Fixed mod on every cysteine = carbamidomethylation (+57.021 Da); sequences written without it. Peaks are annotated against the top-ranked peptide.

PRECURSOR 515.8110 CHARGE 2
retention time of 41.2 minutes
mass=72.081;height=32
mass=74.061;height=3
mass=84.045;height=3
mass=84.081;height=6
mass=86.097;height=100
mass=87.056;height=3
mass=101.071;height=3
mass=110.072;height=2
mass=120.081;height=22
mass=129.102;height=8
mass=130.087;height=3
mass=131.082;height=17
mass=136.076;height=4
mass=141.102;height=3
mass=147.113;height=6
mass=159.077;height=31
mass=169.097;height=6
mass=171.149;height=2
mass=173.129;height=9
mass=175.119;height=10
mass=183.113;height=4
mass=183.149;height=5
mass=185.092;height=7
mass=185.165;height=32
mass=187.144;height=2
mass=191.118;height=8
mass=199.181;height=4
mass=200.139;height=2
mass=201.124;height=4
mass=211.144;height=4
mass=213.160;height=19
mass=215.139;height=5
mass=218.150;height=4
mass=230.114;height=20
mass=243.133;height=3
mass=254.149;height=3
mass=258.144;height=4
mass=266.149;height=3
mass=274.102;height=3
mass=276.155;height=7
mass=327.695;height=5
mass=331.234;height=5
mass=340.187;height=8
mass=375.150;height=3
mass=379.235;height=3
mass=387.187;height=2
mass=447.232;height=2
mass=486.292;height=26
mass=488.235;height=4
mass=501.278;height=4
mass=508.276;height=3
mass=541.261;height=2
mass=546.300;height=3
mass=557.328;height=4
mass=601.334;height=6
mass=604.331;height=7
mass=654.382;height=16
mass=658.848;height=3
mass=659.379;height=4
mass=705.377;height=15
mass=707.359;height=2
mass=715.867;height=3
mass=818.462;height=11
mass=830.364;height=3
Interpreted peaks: 147.11 [y1+]; 218.15 [y2+]; 331.23 [y3+]; 604.33 [y6+]; 705.38 [y7+]; 818.46 [y8+]; 213.16 [b2+]; 129.10 [y1-H2O+]; 130.09 [y1-NH3+]; 200.14 [y2-H2O+]; 201.12 [y2-NH3+]; 185.17 [a2+]; 187.14 [internal IT-CO]; 215.14 [internal IT]; 243.13 [internal EL]; 274.10 [internal SGE]; 375.15 [internal TSGE]; 387.19 [internal SGEL]; 72.08 [immonium V]; 74.06 [immonium T]; 84.05 [immonium E-H2O]; 84.08 [immonium K-NH3]; 86.10 [immonium L/I]
Proposed peptide: VLITSGELAK, 0.99
Modifications: none
Calculated mass: 1029.6070 Da
Explained intensity: 50%
Precursor neutral mass: 1029.607 Da

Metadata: Digestion of the proteins employed trypsin. MS/MS on Q Exactive, fragmentation by HCD.